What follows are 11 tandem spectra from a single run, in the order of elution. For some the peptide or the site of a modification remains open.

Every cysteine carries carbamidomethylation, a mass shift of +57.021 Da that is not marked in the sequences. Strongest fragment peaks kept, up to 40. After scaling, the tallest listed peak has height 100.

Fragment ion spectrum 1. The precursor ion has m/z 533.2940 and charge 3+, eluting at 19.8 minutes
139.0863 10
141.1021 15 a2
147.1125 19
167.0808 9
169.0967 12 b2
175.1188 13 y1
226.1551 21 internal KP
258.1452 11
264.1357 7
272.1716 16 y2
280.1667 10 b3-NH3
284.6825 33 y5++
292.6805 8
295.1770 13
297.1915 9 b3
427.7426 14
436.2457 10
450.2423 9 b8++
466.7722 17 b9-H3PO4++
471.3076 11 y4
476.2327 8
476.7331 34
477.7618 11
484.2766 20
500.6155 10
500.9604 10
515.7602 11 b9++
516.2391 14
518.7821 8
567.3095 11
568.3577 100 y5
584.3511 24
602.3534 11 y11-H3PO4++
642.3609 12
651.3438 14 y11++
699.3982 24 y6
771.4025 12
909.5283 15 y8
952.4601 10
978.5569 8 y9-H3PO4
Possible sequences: {"PAKPKS[+79.9663]PLMPAKPR": "firm, 99%"}

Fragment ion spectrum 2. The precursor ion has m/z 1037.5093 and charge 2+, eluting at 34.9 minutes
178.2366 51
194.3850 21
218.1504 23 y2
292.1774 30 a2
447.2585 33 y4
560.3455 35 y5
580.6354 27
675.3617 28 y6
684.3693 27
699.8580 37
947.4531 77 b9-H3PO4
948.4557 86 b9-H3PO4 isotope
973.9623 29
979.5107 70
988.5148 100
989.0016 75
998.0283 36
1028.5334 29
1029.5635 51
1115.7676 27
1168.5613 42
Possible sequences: {"RYPSSISSS[+79.9663]PQKDLTQAK picked at isotope +1": "speculative, 30%", "RYPS[+79.9663]SISSSPQKDLTQAK picked at isotope +1": "speculative, 20%", "RYPSS[+79.9663]ISSSPQKDLTQAK picked at isotope +1": "speculative, 15%", "RYPSSIS[+79.9663]SSPQKDLTQAK picked at isotope +1": "speculative, 10%"}
Same sequence; the site is what is uncertain.

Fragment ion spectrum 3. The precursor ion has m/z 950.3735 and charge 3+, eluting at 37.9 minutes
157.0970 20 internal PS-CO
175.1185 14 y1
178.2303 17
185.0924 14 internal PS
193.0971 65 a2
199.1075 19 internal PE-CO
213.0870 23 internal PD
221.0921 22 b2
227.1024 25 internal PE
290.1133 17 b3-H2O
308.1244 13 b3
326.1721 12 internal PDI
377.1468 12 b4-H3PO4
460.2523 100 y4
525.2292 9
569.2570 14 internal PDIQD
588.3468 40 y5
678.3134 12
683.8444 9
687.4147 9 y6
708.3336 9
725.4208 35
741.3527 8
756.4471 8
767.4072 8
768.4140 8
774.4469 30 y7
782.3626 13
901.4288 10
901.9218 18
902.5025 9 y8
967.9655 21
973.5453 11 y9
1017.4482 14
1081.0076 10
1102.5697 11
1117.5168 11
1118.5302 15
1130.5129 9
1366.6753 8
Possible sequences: {"GYSS[+79.9663]PEPDIQDS[+79.9663]SGS[+79.9663]EAQSVKPSTR": "speculative, 20%", "GYSSPEPDIQDS[+79.9663]S[+79.9663]GS[+79.9663]EAQSVKPSTR": "speculative, 15%", "GYSS[+79.9663]PEPDIQDS[+79.9663]S[+79.9663]GSEAQSVKPSTR": "speculative, 15%", "GYSS[+79.9663]PEPDIQDSS[+79.9663]GS[+79.9663]EAQSVKPSTR": "speculative, 15%"}
Same sequence; the site is what is uncertain.

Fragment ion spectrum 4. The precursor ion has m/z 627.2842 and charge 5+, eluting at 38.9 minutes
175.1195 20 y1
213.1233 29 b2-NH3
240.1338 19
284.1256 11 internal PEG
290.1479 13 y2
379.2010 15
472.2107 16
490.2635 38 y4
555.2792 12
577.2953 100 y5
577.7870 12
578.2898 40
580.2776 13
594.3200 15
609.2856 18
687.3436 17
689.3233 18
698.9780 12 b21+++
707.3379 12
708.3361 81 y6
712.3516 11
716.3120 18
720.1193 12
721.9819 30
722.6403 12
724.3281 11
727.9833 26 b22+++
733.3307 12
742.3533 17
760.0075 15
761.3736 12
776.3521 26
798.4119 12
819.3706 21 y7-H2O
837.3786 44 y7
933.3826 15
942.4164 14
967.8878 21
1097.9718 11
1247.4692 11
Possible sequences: {"KTPEGRAS[+79.9663]PALGSGHHDGSGDSLEMSSLDR picked at isotope +1": "tentative, 50%", "KT[+79.9663]PEGRASPALGSGHHDGSGDSLEMSSLDR picked at isotope +1": "speculative, 15%", "KTPEGRASPALGSGHHDGS[+79.9663]GDSLEMSSLDR picked at isotope +1": "speculative, 5%", "KTPEGRASPALGS[+79.9663]GHHDGSGDSLEMSSLDR picked at isotope +1": "speculative, 5%"}
Same sequence; the site is what is uncertain.

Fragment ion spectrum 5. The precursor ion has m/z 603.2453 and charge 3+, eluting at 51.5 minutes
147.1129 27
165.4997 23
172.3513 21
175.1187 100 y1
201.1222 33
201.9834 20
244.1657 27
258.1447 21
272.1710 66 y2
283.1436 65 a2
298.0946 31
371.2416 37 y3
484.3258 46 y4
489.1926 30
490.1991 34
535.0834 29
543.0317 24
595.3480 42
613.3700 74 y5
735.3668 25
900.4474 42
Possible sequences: {"YFCHCCS[+79.9663]VEIVPR picked at isotope +1": "good, 85%"}

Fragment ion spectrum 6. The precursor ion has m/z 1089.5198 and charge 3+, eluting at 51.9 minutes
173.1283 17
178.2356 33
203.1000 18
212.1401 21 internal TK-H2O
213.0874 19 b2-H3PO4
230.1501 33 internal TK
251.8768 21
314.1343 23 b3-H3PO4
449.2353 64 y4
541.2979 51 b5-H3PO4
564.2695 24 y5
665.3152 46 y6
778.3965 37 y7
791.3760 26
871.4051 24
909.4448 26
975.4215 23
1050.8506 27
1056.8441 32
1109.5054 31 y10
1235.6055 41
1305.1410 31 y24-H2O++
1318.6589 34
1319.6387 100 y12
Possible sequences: {"ET[+79.9663]TKVGTPTDIHSEKELPITN[+0.9840]DITDSSQK picked at isotope +1": "good, 85%"}

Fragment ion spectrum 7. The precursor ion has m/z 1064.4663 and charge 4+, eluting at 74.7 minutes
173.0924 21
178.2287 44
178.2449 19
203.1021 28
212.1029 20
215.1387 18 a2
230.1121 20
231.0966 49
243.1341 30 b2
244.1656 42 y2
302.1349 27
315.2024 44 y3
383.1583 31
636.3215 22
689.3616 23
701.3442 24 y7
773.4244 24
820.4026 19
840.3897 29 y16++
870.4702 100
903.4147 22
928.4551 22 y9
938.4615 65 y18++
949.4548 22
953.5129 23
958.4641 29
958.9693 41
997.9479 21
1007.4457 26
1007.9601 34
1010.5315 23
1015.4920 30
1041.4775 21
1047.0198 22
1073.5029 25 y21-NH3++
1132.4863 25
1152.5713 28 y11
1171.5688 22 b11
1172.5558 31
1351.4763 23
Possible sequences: {"IELPNSTSTEVEMT[+79.9663]PS[+79.9663]SEASEPVQN[+0.9840]GNLSHNIEAADAPK": "tentative, 45%", "IELPNSTSTEVEMT[+79.9663]PS[+79.9663]SEASEPVQNGN[+0.9840]LSHNIEAADAPK": "speculative, 10%"}

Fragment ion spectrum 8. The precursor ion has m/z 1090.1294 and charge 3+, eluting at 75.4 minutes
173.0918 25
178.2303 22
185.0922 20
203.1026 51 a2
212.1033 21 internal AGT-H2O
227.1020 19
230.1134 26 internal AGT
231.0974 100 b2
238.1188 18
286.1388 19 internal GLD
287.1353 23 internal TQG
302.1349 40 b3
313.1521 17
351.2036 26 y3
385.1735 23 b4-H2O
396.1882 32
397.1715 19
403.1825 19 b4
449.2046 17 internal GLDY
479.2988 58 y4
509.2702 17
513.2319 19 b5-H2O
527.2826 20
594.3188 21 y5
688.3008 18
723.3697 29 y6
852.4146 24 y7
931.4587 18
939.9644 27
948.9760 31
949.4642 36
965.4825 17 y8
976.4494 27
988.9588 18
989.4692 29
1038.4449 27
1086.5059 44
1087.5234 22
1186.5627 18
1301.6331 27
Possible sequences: {"TEATQGLDYVPS[+79.9663]AGTIS[+79.9663]PTS[+79.9663]SLEEDKGFK": "speculative, 10%", "TEATQGLDYVPS[+79.9663]AGTIS[+79.9663]PTSS[+79.9663]LEEDKGFK": "speculative, 10%", "TEATQGLDY[+79.9663]VPS[+79.9663]AGTIS[+79.9663]PTSSLEEDKGFK": "speculative, 5%", "TEATQGLDY[+79.9663]VPSAGTIS[+79.9663]PTS[+79.9663]SLEEDKGFK": "speculative, 5%"}
Same sequence; the site is what is uncertain.

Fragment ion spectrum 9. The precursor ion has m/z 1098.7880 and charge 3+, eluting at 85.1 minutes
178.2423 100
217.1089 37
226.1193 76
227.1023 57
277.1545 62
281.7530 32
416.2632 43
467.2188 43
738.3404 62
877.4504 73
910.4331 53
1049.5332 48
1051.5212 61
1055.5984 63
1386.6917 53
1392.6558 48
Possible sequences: unidentified

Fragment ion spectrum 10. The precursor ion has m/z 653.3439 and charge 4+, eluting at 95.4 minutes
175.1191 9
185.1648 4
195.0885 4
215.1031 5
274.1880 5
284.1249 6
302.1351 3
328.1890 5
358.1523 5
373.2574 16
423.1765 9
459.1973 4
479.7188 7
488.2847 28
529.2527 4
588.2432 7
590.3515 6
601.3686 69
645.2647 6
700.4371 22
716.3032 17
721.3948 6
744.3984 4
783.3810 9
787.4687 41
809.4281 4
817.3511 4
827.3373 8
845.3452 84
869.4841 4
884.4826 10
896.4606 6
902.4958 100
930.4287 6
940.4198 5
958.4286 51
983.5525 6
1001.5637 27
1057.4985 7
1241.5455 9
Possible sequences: not identified

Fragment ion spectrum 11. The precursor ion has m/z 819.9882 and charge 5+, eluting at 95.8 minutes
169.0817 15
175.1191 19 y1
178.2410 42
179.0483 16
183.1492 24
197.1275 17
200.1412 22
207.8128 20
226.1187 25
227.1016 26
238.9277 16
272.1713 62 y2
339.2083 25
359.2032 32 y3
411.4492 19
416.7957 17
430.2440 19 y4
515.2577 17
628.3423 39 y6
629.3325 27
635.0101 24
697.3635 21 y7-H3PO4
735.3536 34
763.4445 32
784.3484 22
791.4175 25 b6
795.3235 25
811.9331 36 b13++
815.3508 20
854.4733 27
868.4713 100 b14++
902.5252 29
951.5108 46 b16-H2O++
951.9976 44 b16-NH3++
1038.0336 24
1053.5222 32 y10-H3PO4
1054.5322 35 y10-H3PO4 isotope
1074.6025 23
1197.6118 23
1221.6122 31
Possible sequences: {"RLS[+79.9663]LQLPILHHAYLPSIGGVDASCVS[+79.9663]PCVS[+79.9663]PTASPR": "tentative, 55%", "RLS[+79.9663]LQLPILHHAYLPS[+79.9663]IGGVDASCVSPCVS[+79.9663]PTASPR": "speculative, 20%", "RLS[+79.9663]LQLPILHHAYLPSIGGVDAS[+79.9663]CVSPCVS[+79.9663]PTASPR": "speculative, 5%"}
Same sequence; the site is what is uncertain.

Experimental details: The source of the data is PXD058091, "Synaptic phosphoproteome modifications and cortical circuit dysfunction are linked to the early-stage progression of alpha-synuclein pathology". Taxonomy: Mus musculus. Sample conditions: strain: C57; material: sensorimotor cortex homogenate; treatment: monomeric alpha-synuclein (control); time: 3 months post-injection; extract: phosphopeptide enrichment (PolyMAC). Enzymatic digestion was performed using trypsin. MS/MS on Orbitrap Fusion Lumos, fragmentation by HCD.